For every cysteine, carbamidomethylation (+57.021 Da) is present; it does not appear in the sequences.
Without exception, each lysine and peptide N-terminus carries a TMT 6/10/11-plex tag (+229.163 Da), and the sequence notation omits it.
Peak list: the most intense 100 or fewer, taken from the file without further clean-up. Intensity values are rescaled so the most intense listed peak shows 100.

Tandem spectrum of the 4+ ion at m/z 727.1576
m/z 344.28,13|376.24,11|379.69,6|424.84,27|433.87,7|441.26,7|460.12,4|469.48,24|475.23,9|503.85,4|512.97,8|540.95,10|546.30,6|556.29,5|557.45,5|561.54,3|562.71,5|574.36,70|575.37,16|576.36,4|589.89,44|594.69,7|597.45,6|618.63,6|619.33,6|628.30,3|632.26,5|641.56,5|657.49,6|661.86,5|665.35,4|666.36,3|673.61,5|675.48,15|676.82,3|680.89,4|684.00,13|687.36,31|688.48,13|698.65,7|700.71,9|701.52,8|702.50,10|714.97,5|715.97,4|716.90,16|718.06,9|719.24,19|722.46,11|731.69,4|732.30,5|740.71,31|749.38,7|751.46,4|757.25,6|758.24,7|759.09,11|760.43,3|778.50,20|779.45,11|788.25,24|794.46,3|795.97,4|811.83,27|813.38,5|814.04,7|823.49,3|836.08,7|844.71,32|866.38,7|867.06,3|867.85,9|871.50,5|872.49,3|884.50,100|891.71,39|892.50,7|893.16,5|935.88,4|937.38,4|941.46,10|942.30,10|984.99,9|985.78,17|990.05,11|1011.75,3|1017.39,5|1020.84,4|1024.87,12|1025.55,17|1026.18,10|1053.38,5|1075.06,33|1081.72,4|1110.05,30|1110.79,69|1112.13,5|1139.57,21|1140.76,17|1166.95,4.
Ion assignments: 344.28 y4(2+), 376.24 y1, 475.23 a3, 574.36 y3, 575.37 y3+i, 589.89 y14(3+), 632.26 b4, 675.48 b11(2+), 687.36 y4, 688.48 y4+i, 719.24 b5, 722.46 y11(2+), 759.09 y19(3+), 866.38 b6, 884.50 y14(2+), 891.71 b14(2+), 937.38 b7, 941.46 y15(2+), 984.99 y16(2+), 1025.55 b17(2+), 1075.06 b18(2+), 1110.05 b19(2+), 1139.57 b9, 1140.76 b9+i
Best match: TATESFASDPILYRPVAVALDT(-18.01)K, probability 0.70; alternatively TATESFASDPILYRPVAVALD(-18.01)TK, probability 0.20
Too few site-determining ions to place the modification firmly.

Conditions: Taxonomy: Homo sapiens. Recorded for this sample: material: cell line lysate. Digestion protease: trypsin. MS2 spectra: CID, acquired on Orbitrap Fusion. The fragment scans are low resolution (about ±0.5 m/z).